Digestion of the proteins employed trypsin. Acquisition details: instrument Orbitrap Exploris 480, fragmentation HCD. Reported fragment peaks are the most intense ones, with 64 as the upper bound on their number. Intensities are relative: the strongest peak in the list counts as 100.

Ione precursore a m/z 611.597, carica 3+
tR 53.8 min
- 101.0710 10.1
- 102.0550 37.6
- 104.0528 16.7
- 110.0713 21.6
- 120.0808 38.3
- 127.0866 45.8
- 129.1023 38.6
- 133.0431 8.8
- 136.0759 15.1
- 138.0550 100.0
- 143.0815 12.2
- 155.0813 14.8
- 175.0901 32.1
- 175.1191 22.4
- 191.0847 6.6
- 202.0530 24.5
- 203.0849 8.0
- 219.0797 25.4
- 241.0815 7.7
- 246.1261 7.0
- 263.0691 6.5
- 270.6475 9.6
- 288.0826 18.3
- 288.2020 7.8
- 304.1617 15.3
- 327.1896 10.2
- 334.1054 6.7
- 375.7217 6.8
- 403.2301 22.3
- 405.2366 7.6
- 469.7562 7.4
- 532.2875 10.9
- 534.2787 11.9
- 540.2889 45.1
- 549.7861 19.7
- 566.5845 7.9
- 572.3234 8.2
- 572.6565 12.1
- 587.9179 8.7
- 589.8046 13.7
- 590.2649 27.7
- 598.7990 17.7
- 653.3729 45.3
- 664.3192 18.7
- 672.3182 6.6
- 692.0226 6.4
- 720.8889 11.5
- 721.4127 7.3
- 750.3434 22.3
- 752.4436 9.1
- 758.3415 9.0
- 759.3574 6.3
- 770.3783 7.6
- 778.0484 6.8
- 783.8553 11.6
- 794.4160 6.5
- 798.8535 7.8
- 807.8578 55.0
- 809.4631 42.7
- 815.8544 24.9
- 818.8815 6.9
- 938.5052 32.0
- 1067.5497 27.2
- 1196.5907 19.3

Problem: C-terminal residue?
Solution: It is arginine (R).

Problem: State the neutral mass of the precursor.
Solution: With 1.00728 as the proton mass, (m/z − 1.00728) × 3 = 1831.769 Da.

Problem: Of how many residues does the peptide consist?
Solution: A total of 16 residues.

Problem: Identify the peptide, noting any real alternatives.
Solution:
  AM[Oxidation]DGDMEEEGVLHVER (prob. 99%)

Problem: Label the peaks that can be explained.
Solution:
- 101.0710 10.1 none
- 102.0550 37.6 imm(E)
- 104.0528 16.7 imm(M)
- 110.0713 21.6 imm(H)
- 120.0808 38.3 none
- 127.0866 45.8 none
- 129.1023 38.6 none
- 133.0431 8.8 none
- 136.0759 15.1 none
- 138.0550 100.0 none
- 143.0815 12.2 none
- 155.0813 14.8 b2-CH4SO
- 175.0901 32.1 none
- 175.1191 22.4 y1
- 191.0847 6.6 a2
- 202.0530 24.5 none
- 203.0849 8.0 none
- 219.0797 25.4 b2
- 241.0815 7.7 none
- 246.1261 7.0 none
- 263.0691 6.5 internal M[Oxidation]D
- 270.6475 9.6 y4^2+
- 288.0826 18.3 internal DGD
- 288.2020 7.8 none
- 304.1617 15.3 y2
- 327.1896 10.2 y5^2+
- 334.1054 6.7 b3
- 375.7217 6.8 none
- 403.2301 22.3 y3
- 405.2366 7.6 y7^2+
- 469.7562 7.4 y8^2+
- 532.2875 10.9 none
- 534.2787 11.9 y9^2+
- 540.2889 45.1 y4
- 549.7861 19.7 none
- 566.5845 7.9 none
- 572.3234 8.2 none
- 572.6565 12.1 none
- 587.9179 8.7 y15^3+
- 589.8046 13.7 none
- 590.2649 27.7 precursor-CH4SO^3+
- 598.7990 17.7 y10^2+
- 653.3729 45.3 y5
- 664.3192 18.7 y11^2+
- 672.3182 6.6 none
- 692.0226 6.4 none
- 720.8889 11.5 none
- 721.4127 7.3 none
- 750.3434 22.3 y13^2+
- 752.4436 9.1 y6
- 758.3415 9.0 none
- 759.3574 6.3 none
- 770.3783 7.6 none
- 778.0484 6.8 none
- 783.8553 11.6 none
- 794.4160 6.5 none
- 798.8535 7.8 y14-H2O^2+
- 807.8578 55.0 y14^2+
- 809.4631 42.7 y7
- 815.8544 24.9 none
- 818.8815 6.9 none
- 938.5052 32.0 y8
- 1067.5497 27.2 y9
- 1196.5907 19.3 y10